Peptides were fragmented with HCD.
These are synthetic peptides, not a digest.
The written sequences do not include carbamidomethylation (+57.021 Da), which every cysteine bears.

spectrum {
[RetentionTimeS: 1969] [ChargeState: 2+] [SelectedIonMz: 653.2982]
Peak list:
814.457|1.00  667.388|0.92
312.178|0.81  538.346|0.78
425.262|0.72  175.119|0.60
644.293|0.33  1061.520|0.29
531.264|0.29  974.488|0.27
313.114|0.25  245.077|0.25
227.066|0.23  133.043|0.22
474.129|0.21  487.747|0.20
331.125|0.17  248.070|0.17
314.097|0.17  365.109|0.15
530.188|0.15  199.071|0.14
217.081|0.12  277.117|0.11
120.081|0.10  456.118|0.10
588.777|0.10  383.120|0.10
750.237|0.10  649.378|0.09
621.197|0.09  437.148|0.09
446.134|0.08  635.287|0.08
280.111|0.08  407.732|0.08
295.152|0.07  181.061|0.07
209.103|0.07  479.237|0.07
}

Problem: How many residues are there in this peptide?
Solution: The peptide has 10 residues.

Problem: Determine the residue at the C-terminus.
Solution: The residue is arginine (R).

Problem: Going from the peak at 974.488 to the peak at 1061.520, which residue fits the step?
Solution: With a residue mass of 87.032, serine (S) matches the gap of 87.032.

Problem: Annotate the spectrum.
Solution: y1 = 175.119 | y2 = 312.178 | y3 = 425.262 | y4 = 538.346 | y5 = 667.388 | y6 = 814.457 | y6++ = 407.732 | y7 = 974.488 | y7++ = 487.747 | y8 = 1061.520 | y8++ = 531.264 | y9++ = 588.777 | b2 = 245.077 | y2-NH3 = 295.152 | y5-H2O = 649.378 | y7-NH3++ = 479.237 | b2-H2O = 227.066 | b3-H2O = 314.097 | b4-H2O = 474.129 | b5-H2O = 621.197 | b6-H2O = 750.237 | a2 = 217.081 | precursor-H2O++ = 644.293 | int SC = 248.070 | int FE = 277.117 | int CFE = 437.148 | immonium F = 120.081 | immonium C(cam) = 133.043

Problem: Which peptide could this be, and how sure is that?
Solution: EDSCFELLHR (0.99)

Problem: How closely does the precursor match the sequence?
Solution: The calculated value is m/z 653.2982, and the resulting error is -0.1 ppm.

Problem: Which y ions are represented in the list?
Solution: y1, y2, y3, y4, y5, y6, y7, y8 and y9.

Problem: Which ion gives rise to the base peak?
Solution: At m/z 814.457 the ion is y6, which denotes the last 6 residues (FELLHR), charge 1+.

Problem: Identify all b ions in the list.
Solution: b2.